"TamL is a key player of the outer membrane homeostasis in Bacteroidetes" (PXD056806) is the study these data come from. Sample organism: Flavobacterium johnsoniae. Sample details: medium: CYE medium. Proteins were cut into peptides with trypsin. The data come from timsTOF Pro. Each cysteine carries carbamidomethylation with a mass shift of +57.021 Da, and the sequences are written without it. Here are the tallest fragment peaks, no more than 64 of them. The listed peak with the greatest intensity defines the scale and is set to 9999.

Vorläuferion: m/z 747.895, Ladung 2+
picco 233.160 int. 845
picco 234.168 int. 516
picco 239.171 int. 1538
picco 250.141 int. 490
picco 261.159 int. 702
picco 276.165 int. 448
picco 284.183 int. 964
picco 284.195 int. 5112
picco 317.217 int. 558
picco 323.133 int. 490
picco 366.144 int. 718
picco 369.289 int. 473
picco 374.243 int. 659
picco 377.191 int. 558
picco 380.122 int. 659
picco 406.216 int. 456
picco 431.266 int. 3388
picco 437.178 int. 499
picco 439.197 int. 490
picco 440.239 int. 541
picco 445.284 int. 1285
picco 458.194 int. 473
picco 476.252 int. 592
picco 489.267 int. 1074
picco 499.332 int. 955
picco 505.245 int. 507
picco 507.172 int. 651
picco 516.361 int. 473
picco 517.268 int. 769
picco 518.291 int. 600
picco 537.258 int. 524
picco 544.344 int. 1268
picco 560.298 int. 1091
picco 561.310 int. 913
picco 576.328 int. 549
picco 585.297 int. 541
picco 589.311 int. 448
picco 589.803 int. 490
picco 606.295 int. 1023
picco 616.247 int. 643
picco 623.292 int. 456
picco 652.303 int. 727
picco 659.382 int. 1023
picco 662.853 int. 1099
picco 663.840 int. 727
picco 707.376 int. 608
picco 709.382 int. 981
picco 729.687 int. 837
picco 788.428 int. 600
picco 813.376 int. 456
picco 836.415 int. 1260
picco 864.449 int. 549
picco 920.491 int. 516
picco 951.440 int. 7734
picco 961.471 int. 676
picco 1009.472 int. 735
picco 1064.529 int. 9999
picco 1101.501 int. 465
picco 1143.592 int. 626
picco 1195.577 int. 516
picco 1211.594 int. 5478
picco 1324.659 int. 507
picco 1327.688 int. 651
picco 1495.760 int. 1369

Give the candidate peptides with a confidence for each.
AVLFLDEFDQIGK
Estimated confidence: very high, 99%

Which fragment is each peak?
317.217 [y_3], 445.284 [y_4], 560.298 [y_5], 707.376 [y_6], 836.415 [y_7], 951.440 [y_8], 1064.529 [y_9], 1211.594 [y_10], 606.295 [y_10++], 1324.659 [y_11], 662.853 [y_11++], 284.195 [b_3], 431.266 [b_4], 544.344 [b_5], 659.382 [b_6], 788.428 [b_7], 261.159 [int LF], 374.243 [int LFL], 489.267 [int LFLD], 507.172 [int DEFD]

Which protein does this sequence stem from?
ATPase (BKM63_20070, A0A1J7BNF1), residues 110 to 122.

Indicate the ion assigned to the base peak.
What appears at m/z 1064.529 is y_9, namely the last 9 residues (LDEFDQIGK), charge 1+.

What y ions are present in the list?
y3, y4, y5, y6, y7, y8, y9, y10 and y11.